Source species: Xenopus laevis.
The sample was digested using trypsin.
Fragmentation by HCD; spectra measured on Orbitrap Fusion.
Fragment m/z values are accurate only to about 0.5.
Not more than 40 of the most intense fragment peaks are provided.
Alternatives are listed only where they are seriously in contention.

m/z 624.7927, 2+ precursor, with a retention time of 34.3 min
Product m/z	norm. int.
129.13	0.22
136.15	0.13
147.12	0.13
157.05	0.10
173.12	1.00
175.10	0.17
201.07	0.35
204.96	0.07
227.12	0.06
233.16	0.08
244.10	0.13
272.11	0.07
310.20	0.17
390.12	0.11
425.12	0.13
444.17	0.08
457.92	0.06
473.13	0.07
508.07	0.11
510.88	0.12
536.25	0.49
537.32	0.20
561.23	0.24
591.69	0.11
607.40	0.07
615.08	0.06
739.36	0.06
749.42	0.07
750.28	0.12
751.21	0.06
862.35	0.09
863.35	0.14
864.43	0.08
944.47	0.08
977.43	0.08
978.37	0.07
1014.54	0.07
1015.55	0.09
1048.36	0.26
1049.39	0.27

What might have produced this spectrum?
TVADYYPEYK [99%]

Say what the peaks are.
147.12: y1+, 310.20: y2+, 536.25: y4+, 862.35: y6+, 977.43: y7+, 1048.36: y8+, 201.07: b2+, 272.11: b3+, 129.13: y1-H2O+, 173.12: a2+, 244.10: a3+, 136.15: Imm-Y, 537.32: y4+ iso1

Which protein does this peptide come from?
V-type proton ATPase subunit (XELAEV_18022497mg, A0A974HN83), residues 273 to 282 (other genes whose proteins hold it: 1).

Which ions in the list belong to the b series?
b2 and b3.

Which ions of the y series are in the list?
y1, y2, y4, y6, y7 and y8.

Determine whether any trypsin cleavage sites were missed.
None.